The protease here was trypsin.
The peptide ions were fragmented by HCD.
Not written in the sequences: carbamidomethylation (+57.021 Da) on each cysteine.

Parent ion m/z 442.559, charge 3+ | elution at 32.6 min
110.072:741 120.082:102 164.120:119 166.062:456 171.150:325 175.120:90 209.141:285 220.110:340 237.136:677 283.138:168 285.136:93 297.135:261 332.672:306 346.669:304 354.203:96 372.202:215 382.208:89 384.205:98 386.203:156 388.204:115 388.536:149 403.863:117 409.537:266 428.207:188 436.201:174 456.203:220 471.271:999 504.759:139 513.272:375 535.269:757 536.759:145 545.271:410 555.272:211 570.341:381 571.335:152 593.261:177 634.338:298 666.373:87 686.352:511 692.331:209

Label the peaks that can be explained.
mz,ion
175.12,y1 +R
436.20,y3 +M[Oxidation]N
535.27,y4 +V
634.34,y5 +V
386.20,y6++ +H
545.27,y9++ +FGN
409.54,y10+++ +H
237.14,b2 +VH
384.21,b3 +F
555.27,b5 +GN
692.33,b6 +H
346.67,b6++
372.20,y3-CH4SO
471.27,y4-CH4SO
570.34,y5-CH4SO
354.20,y6-CH4SO++
513.27,y9-CH4SO++
536.76,y9-NH3++
209.14,a2
285.14,internal HF
456.20,internal HFGN
110.07,immonium H
120.08,immonium F

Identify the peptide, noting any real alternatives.
VHFGNHVVM[Oxidation]NR (confident, 99%)